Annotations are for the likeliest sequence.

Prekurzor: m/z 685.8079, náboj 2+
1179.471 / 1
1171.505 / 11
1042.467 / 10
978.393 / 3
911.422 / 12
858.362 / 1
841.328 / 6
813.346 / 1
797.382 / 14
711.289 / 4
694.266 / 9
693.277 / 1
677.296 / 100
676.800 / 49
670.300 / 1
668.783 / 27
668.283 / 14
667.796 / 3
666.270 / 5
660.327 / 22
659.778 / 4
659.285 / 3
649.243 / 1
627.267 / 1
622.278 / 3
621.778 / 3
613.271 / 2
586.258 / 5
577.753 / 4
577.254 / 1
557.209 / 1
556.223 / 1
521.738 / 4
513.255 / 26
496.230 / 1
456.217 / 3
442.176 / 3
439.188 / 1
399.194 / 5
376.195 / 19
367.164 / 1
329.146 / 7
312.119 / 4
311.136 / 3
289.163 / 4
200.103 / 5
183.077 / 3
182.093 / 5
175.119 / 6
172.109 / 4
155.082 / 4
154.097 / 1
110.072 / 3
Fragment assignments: 110.072 = H immonium, 172.109 = a2, 175.119 = y1, 182.093 = b2-H2O, 183.077 = b2-NH3, 200.103 = b2, 289.163 = y2, 311.136 = b3-H2O, 312.119 = b3-NH3, 329.146 = b3, 376.195 = y3, 399.194 = y6++, 442.176 = b4-H2O, 456.217 = y7++, 496.230 = y4-NH3, 513.255 = y4, 521.738 = y8++, 556.223 = b5-H2O, 557.209 = b5-NH3, 577.254 = y9-H2O++, 586.258 = y9++, 621.778 = y10++, 622.278 = y10++ M+1, 660.327 = y5, 676.800 = prec-H2O++, 677.296 = prec-NH3++, 693.277 = b6-H2O, 694.266 = b6-NH3, 711.289 = b6, 797.382 = y6, 841.328 = b7-NH3, 858.362 = b7, 911.422 = y7, 978.393 = b8-NH3, 1042.467 = y8, 1171.505 = y9, 1179.471 = b10-NH3
Interpretation: QAEMNHFHSNR 99%
Modified residues: none
Formula: C56H83N21O18S
Calculated mass: 1369.5946 Da
Intensity explained: 83%
Protein match: Sorting nexin-9 (SNX9, Q9Y5X1)
Taxon: Homo sapiens
Residues the ladder does not order: none

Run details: Organism: Homo sapiens. Acquired with HCD fragmentation.